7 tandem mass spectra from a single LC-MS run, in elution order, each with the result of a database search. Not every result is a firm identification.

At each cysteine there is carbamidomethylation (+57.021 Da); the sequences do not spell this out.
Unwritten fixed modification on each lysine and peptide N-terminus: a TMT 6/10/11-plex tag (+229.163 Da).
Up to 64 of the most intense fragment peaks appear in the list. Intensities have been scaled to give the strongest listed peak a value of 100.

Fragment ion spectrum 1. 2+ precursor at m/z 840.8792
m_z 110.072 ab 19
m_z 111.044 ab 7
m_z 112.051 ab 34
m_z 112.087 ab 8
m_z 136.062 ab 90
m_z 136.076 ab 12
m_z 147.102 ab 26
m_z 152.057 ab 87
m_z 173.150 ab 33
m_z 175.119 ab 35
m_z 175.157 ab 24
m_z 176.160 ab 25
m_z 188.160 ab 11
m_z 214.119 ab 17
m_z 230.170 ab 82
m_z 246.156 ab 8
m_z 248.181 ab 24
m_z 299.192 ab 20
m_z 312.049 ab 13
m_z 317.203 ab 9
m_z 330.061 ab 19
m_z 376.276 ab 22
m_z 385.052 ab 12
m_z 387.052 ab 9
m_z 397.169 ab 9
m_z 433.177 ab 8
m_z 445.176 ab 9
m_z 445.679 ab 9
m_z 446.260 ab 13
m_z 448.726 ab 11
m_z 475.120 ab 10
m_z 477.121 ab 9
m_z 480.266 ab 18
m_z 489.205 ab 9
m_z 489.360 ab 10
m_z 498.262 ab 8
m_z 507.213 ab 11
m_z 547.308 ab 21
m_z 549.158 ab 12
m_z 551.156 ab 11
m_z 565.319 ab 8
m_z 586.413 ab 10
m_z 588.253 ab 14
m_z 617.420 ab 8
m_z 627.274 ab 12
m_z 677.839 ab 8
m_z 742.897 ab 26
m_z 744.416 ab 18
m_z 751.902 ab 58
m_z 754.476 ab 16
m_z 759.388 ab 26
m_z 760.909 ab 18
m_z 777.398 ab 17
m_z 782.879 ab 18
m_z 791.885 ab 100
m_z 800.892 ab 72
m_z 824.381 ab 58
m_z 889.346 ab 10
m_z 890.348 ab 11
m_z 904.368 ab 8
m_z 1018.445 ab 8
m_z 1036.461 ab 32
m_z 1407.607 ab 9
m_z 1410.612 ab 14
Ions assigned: {"110.072": "immonium H", "112.087": "immonium R-NH3", "136.076": "immonium Y", "175.119": "y1", "230.170": "cleaved tag", "246.156": "y2", "397.169": "b1", "446.260": "b2-H3PO4", "448.726": "b6-H3PO4++", "498.262": "b7-H3PO4++", "547.308": "b3-H3PO4", "588.253": "y4", "627.274": "b3-H2O", "759.388": "b5-H3PO4", "791.885": "p-H3PO4++", "824.381": "y6", "1018.445": "y8-H2O", "1036.461": "y8"}
Matches: {"S[+79.9663]FTPDHVVY[+79.9663]AR": "probable"}
Modified residues: phosphorylation on S1 and phosphorylation on Y9
Molecular formula: C67[13C]4H108N17[15N]O25P2
Precursor mass error: +7.5 ppm
Protein: Caveolae-associated protein 1 (CAVIN1, Q6NZI2)
Protein positions: 300-310
Observed mass: 1679.744 Da
Stretches of unproven order: F2-T3, P4-D5, H6-V7, V8-Y9

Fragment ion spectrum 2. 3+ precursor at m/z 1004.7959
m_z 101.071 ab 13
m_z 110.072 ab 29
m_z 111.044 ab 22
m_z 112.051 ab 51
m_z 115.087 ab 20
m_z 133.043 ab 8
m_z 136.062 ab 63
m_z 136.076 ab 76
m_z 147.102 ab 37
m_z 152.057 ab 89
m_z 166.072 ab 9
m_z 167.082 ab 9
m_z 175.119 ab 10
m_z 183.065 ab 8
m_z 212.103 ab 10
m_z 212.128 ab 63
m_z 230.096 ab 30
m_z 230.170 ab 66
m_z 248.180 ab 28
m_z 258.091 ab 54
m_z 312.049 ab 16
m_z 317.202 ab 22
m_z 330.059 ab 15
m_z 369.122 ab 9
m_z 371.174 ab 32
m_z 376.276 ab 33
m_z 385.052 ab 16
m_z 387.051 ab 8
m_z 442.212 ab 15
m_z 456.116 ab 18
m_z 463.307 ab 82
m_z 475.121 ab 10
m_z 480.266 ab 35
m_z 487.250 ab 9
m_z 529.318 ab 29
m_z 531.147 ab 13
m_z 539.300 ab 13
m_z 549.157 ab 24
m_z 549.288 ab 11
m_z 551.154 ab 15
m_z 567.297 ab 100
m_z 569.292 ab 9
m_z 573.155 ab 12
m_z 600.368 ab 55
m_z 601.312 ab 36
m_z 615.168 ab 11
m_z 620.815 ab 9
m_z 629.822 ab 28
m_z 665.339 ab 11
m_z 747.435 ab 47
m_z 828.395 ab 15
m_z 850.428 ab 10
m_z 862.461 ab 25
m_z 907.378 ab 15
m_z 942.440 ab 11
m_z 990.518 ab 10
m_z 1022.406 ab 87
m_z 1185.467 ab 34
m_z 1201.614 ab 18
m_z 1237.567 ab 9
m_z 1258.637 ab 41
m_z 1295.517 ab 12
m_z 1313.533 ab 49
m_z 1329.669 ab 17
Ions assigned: {"101.071": "immonium Q", "110.072": "immonium H", "133.043": "immonium C(cam)", "136.076": "immonium Y", "212.103": "internal PN", "230.096": "internal PC-CO", "230.170": "cleaved tag", "258.091": "internal PC", "317.202": "b1", "371.174": "internal PCL", "376.276": "y1", "442.212": "internal PCLA", "456.116": "internal PY[+79.9663]D", "463.307": "y2", "480.266": "b2", "487.250": "y6-NH3++", "539.300": "a3", "549.288": "b3-H2O", "567.297": "b3", "600.368": "y3", "601.312": "y8++", "620.815": "y9-H2O++", "629.822": "y9++", "665.339": "y10++", "747.435": "y4", "850.428": "y13++", "862.461": "y5", "907.378": "b5", "990.518": "y6", "1022.406": "b6", "1185.467": "b7", "1201.614": "y8", "1258.637": "y9", "1295.517": "b8-H2O", "1313.533": "b8", "1329.669": "y10"}
Matches: {"SYSPY[+79.9663]DYQPCLAGPNQDFHSK": "confident"}
Modified residues: phosphorylation on Y5
Molecular formula: C126[13C]8H193N30[15N]2O43PS
Precursor mass error: +3.1 ppm
Protein: Tensin-1 (TNS1, Q9HBL0)
Protein positions: 917-937
Observed mass: 3011.366 Da
Stretches of unproven order: P4-Y5, P9-L11, P14-N15

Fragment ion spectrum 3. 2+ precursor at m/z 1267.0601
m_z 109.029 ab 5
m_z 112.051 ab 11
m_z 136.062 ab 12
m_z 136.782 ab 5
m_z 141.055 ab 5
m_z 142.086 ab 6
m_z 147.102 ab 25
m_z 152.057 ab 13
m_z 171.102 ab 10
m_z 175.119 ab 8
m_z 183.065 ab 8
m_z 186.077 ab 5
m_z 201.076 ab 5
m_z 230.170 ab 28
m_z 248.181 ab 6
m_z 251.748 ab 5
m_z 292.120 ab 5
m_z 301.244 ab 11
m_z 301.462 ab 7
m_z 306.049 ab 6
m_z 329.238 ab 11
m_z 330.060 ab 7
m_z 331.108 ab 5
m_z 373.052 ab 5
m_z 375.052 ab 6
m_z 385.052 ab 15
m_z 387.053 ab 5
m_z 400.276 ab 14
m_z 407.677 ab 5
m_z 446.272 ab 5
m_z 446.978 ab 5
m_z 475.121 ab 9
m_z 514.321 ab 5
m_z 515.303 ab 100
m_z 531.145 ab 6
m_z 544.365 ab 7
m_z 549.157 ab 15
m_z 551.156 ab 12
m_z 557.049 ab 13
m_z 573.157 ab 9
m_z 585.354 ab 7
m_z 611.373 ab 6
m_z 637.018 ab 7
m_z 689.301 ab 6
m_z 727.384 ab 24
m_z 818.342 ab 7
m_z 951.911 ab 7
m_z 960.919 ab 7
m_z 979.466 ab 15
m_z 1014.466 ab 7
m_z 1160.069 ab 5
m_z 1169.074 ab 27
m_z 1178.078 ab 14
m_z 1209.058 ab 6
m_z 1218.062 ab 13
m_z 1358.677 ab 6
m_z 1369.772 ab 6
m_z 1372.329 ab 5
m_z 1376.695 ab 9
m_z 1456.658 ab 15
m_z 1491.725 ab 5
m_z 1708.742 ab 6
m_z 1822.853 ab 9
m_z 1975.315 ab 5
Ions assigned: {"175.119": "y1", "230.170": "cleaved tag", "301.244": "a1", "329.238": "b1", "400.276": "b2", "446.272": "y4", "515.303": "b3", "689.301": "y5", "727.384": "b5", "818.342": "y6", "960.919": "y16-H3PO4++", "979.466": "b7", "1014.466": "y8-H3PO4", "1218.062": "p-H3PO4++", "1456.658": "y12-H3PO4", "1708.742": "y14-H3PO4"}
Matches: {"VADPDHDHTGFLT[+79.9663]EY[+79.9663]VATR": "probable", "VADPDHDHT[+79.9663]GFLTEY[+79.9663]VATR": "unlikely"}
The fragments leave the site open.
Modified residues: phosphorylation on T13 and phosphorylation on Y15
Molecular formula: C102[13C]4H160N27[15N]O40P2
Precursor mass error: +5.1 ppm
Protein: Mitogen-activated protein kinase 1 (MAPK1, P28482)
Protein positions: 173-191
Observed mass: 2532.106 Da
Stretches of unproven order: P4-D5, H6-D7, H8-T13, V16-T18

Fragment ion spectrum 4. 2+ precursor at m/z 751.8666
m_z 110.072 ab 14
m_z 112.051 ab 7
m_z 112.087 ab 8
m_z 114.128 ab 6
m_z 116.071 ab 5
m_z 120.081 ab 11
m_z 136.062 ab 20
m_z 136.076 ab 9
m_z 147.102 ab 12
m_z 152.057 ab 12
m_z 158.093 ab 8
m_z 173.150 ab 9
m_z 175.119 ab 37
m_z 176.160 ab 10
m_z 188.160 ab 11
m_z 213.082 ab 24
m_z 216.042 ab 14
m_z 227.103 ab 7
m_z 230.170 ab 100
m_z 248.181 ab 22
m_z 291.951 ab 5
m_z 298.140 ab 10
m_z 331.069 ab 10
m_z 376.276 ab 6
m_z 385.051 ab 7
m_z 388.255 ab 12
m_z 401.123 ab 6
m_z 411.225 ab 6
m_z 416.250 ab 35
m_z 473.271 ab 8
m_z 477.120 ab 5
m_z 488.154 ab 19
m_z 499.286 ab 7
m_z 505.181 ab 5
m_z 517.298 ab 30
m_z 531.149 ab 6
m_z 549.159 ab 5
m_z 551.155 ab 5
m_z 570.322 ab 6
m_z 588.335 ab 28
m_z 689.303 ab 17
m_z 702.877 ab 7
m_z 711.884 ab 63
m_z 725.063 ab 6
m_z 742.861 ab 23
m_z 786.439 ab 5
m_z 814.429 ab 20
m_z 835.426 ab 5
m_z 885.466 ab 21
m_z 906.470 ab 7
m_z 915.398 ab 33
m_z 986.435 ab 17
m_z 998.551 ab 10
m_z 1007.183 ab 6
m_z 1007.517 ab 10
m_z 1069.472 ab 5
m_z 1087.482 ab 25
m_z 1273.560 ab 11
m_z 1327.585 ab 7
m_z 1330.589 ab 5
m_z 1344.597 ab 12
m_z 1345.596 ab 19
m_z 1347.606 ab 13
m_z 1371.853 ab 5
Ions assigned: {"112.087": "immonium R-NH3", "136.076": "immonium Y", "158.093": "y1-NH3", "175.119": "y1", "216.042": "immonium Y(ph)", "227.103": "internal PE", "230.170": "cleaved tag", "298.140": "internal APE", "331.069": "internal SY[+79.9663]", "388.255": "a1", "401.123": "y2-NH3", "411.225": "internal PEAI", "416.250": "b1", "488.154": "y3-NH3", "499.286": "b2-H2O", "505.181": "y3", "517.298": "b2", "570.322": "b3-H2O", "588.335": "b3", "689.303": "y5", "702.877": "p-H3PO4++", "742.861": "p-H2O++", "786.439": "a5", "814.429": "b5", "885.466": "b6", "915.398": "y7", "986.435": "y8", "998.551": "b7", "1069.472": "y9-H2O", "1087.482": "y9"}
Matches: {"WTAPEAISY[+79.9663]R": "confident"}
Modified residues: phosphorylation on Y9
Molecular formula: C63[13C]4H101N15[15N]O21P
Precursor mass error: +1.1 ppm
Protein: Ephrin type-A receptor 2 (EPHA2, P29317)
Protein positions: 783-792
Observed mass: 1501.719 Da
Stretches of unproven order: P4-E5, S8-Y9

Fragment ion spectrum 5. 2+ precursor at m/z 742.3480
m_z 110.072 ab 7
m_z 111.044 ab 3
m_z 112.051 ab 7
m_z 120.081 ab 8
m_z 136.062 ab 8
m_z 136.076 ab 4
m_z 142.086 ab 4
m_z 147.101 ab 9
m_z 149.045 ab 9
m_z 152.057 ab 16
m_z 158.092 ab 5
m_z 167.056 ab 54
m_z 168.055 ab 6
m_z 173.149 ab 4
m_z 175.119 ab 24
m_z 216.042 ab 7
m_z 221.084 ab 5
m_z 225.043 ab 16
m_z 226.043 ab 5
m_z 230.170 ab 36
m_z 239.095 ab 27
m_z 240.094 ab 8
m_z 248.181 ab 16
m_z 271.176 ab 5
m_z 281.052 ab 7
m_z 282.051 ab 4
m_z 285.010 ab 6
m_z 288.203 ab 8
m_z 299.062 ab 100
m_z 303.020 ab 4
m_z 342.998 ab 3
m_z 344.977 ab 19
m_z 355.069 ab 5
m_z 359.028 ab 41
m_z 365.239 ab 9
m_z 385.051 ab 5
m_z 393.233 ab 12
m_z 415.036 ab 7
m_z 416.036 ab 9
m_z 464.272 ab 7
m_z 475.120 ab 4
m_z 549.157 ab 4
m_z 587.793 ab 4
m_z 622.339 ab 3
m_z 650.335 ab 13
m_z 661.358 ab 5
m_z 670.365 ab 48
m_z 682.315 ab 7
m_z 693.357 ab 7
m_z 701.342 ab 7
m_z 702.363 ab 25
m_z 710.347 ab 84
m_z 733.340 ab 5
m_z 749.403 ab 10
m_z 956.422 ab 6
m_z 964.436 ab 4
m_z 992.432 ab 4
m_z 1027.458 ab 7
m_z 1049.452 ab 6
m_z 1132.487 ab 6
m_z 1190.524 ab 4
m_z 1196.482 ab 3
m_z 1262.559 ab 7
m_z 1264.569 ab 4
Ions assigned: {"136.076": "immonium Y", "158.092": "y1-NH3", "175.119": "y1", "216.042": "immonium Y(ph)", "230.170": "cleaved tag", "271.176": "y2-NH3", "288.203": "y2", "365.239": "a1", "393.233": "b1", "464.272": "b2", "622.339": "a4", "650.335": "b4", "693.357": "p-H3PO4++", "710.347": "p-CH4SO++", "733.340": "p-H2O++", "749.403": "b5", "956.422": "y8-CH4SO", "964.436": "a6", "992.432": "b6", "1027.458": "y9-CH4SO", "1049.452": "b7", "1132.487": "b8-CH4SO", "1196.482": "b8"}
Matches: {"YAGEVY[+79.9663]GM[+15.9949]IR": "probable"}
Modified residues: phosphorylation on Y6 and oxidation on M8
Molecular formula: C60[13C]4H100N14[15N]O21PS
Precursor mass error: +2.2 ppm
Protein: Phosphatidylinositol 4-kinase alpha (PI4KA, P42356)
Protein positions: 1149-1158
Observed mass: 1482.681 Da
Stretches of unproven order: G3-E4

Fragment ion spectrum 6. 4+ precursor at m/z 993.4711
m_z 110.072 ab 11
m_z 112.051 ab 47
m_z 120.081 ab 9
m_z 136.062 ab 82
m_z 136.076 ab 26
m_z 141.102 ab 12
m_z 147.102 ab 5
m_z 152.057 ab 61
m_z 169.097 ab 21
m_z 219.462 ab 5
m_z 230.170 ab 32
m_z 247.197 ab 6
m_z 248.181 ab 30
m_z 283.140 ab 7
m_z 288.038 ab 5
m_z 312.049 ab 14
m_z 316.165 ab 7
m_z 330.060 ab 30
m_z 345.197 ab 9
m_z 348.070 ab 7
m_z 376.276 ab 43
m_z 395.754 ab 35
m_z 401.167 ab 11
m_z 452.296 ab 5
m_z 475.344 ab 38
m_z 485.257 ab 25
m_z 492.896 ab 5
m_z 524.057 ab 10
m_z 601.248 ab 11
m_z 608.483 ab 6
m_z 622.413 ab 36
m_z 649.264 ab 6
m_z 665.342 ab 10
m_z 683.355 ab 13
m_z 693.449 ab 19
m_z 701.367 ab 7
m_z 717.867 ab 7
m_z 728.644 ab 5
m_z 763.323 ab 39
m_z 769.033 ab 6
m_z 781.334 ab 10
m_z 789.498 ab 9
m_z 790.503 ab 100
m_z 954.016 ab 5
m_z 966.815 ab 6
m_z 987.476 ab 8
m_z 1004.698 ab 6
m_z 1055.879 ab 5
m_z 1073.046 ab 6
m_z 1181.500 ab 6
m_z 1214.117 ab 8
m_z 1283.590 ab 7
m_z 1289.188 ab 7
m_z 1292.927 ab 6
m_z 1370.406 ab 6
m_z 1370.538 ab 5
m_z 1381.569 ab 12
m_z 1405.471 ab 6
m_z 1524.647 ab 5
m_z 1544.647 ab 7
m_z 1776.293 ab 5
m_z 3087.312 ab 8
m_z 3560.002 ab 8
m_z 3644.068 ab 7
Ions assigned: {"120.081": "immonium F", "136.076": "immonium Y", "141.102": "internal PA-CO", "169.097": "internal PA", "230.170": "cleaved tag", "283.140": "internal PAN", "316.165": "internal PAF", "345.197": "b1", "376.276": "y1", "395.754": "y5++", "401.167": "internal PSTD", "452.296": "y6++", "475.344": "y2", "485.257": "b3-H3PO4", "601.248": "internal PSTDAE", "622.413": "y3", "683.355": "b5-H3PO4", "693.449": "y4", "763.323": "b5-H2O", "781.334": "b5", "790.503": "y5", "1073.046": "y17++", "1181.500": "b9", "1214.117": "y20++", "1283.590": "b11-H3PO4", "1381.569": "b11", "1544.647": "b12"}
Matches: {"DAS[+79.9663]PTPSTDAEYPANGSGADRIY[+79.9663]DLNIPAFVK": "likely", "DAS[+79.9663]PTPSTDAEYPANGS[+79.9663]GADRIYDLNIPAFVK": "unlikely"}
The fragments leave the site open.
Protein: Cytoplasmic protein NCK2 (NCK2, O43639)
Protein positions: 88-119
Observed mass: 3969.855 Da

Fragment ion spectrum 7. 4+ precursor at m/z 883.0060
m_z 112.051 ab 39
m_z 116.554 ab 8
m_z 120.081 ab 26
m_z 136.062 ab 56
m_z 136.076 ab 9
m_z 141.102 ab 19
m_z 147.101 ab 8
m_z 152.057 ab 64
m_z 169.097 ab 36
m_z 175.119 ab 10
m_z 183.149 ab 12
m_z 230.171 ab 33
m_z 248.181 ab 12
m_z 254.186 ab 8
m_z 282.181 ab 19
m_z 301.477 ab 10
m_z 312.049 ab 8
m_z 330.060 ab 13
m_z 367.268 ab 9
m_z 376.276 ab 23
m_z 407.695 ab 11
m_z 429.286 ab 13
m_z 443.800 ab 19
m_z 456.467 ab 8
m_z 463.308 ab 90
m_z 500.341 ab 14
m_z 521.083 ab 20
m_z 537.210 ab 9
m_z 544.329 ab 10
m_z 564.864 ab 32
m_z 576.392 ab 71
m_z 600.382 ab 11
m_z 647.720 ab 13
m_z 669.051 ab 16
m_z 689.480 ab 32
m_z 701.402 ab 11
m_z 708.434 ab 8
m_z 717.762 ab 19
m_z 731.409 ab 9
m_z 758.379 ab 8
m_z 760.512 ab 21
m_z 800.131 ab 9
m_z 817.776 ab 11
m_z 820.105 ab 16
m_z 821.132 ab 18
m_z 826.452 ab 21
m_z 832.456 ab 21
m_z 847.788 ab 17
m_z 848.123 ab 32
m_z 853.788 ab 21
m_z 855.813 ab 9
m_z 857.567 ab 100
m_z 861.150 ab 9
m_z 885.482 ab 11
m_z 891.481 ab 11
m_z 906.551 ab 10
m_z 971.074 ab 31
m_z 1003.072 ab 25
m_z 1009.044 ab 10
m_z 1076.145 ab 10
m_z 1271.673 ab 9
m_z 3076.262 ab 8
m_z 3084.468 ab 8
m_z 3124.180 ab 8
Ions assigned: {"136.076": "immonium Y", "141.102": "internal PA-CO", "169.097": "internal PA", "230.171": "cleaved tag", "282.181": "internal LPA", "376.276": "y1", "429.286": "y6++", "443.800": "b3++", "463.308": "y2", "500.341": "b4++", "544.329": "internal GKE", "564.864": "b5++", "576.392": "y3", "600.382": "b6++", "669.051": "b11+++", "689.480": "y4", "701.402": "b12+++", "731.409": "b8++", "760.512": "y5", "820.105": "b14+++", "853.788": "b15+++", "857.567": "y6", "891.481": "b16+++", "1003.072": "b11++", "1271.673": "b15-NH3++"}
Matches: {"KLWLEAM[+15.9949]DGKEPIY[+79.9663]TLPAIISK": "probable"}
Modified residues: oxidation on M7 and phosphorylation on Y14
Molecular formula: C150[13C]16H271N30[15N]4O44PS
Precursor mass error: +1.7 ppm
Protein: Rho GTPase-activating protein 42 (ARHGAP42, A6NI28)
Protein positions: 363-384
Observed mass: 3527.995 Da
Stretches of unproven order: K1-W3, M7-D8, G9-E11, I13-Y14

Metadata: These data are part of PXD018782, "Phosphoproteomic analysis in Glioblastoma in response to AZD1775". This one is from Homo sapiens. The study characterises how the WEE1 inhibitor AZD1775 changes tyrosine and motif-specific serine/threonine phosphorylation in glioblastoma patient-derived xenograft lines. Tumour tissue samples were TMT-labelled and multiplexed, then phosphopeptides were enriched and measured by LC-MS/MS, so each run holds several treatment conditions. Digestion of the proteins employed trypsin. Spectra were acquired by HCD fragmentation.